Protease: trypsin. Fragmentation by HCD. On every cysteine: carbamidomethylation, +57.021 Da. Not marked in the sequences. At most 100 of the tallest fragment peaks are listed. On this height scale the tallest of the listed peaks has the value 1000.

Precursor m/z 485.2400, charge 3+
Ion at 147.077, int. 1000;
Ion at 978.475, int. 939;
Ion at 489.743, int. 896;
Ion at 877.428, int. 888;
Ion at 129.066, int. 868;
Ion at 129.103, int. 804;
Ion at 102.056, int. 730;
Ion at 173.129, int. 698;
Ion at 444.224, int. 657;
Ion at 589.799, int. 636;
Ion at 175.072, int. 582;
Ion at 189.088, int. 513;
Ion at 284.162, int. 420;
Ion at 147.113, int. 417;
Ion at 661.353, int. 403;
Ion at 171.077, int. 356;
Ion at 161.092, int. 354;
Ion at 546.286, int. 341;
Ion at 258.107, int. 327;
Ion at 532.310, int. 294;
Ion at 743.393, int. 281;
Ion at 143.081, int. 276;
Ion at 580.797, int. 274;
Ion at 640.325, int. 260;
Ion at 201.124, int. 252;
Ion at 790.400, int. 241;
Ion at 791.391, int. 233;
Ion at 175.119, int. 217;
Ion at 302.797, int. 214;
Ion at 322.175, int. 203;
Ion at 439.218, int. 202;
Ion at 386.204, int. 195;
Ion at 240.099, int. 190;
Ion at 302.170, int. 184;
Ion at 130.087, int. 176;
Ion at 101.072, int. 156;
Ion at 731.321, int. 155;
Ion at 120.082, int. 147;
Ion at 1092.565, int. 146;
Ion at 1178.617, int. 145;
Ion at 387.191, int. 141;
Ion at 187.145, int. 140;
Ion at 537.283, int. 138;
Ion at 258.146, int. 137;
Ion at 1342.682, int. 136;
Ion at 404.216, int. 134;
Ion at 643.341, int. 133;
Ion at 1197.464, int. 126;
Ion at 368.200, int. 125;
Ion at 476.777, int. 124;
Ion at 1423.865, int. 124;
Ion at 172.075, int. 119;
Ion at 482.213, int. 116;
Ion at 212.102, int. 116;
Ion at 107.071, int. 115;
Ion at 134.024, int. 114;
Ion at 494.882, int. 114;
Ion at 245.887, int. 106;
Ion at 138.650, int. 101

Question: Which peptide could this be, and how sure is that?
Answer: {"SSTSLTSEEKQEK": 0.99}

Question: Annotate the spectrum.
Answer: y1 +K (147.113) | y3 +QE (404.216) | y4 +K (532.310) | y5 +E (661.353) | y6 +E (790.400) | y7 +S (877.428) | y7^2 (439.218) | y8 +T (978.475) | y8^2 (489.743) | y9^2 +L (546.286) | y10^2 +S (589.799) | y11^2 +T (640.325) | b2 +SS (175.072) | y1-H2O (129.103) | y1-NH3 (130.087) | y2-H2O (258.146) | y3-H2O (386.204) | y3-NH3 (387.191) | y5-H2O (643.341) | y5-H2O^2 (322.175) | y9-H2O^2 (537.283) | y10-H2O^2 (580.797) | b3-H2O (258.107) | a2 (147.077) | int(ST-CO) (161.092) | int(ST-H2O) (171.077) | int(SL-CO) (173.129) | int(ST) (189.088) | int(SL) (201.124) | int(TSL-H2O) (284.162) | int(TSL) (302.170) | imm Q (101.072) | imm E (102.056)

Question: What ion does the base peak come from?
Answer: The peak at m/z 147.077 belongs to a2, i.e. the first 2 residues (SS), charge 1+, minus CO.

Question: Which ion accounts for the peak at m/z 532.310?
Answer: Ion y4 is the peak at m/z 532.310: the last 4 residues (KQEK), charge 1+.

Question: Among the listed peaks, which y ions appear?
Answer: y1, y3, y4, y5, y6, y7, y8, y9, y10 and y11.

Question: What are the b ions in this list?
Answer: b2.